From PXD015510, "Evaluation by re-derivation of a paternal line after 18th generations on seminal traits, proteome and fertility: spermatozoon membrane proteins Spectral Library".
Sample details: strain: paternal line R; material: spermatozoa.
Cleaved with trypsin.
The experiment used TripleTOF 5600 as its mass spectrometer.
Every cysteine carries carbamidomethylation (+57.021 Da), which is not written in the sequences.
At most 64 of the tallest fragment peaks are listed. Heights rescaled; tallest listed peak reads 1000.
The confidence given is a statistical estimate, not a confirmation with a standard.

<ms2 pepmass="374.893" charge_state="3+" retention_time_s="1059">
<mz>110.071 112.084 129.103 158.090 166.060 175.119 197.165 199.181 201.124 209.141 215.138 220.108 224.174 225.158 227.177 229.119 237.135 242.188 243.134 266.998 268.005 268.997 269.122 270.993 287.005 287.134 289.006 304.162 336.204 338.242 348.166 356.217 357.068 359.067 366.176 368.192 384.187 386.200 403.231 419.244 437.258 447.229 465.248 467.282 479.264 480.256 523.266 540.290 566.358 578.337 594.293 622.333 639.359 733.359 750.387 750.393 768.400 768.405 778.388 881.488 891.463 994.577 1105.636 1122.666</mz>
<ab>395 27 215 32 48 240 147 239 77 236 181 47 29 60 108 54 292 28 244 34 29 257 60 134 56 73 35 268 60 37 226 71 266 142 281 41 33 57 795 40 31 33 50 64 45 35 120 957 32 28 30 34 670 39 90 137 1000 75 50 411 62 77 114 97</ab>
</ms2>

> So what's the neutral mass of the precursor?
1121.657 Da, calculated as (m/z − 1.00728) × 3.

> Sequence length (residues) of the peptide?
Length: 9 residues.

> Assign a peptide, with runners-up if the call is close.
  KIIEVHVER: 99%

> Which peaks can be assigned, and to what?
immonium H	110.071
y1-NH3	158.090
y1	175.119
int(II-CO)	199.181
int(EV-CO)	201.124
int(VH-CO)	209.141
int(IE-CO)	215.138
b2-H2O	224.174
b2-NH3	225.158
int(II)	227.177
int(EV)	229.119
int(VH)	237.135
b2	242.188
int(IE)	243.134
y2-NH3	287.134
y2	304.162
int(VHV)	336.204
b3-NH3	338.242
int(EVH-H2O)	348.166
int(IIE)	356.217
int(EVH)	366.176
y3-NH3	386.200
y3	403.231
int(EVHV)	465.248
b4-NH3	467.282
int(IEVH)	479.264
y4-NH3	523.266
y4	540.290
b5-NH3	566.358
y5-NH3	622.333
y5	639.359
y6-H2O	750.387
y6	768.400
y7	881.488
y8	994.577
p	1122.666

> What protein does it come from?
DnaJ heat shock protein family (Hsp40) member A4 (DNAJA4, A0A5F9CH38), residues 280 to 288.

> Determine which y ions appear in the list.
y1, y2, y3, y4, y5, y6, y7 and y8.

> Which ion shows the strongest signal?
m/z 768.400 corresponds to y6, i.e. the last 6 residues (EVHVER), charge 1+.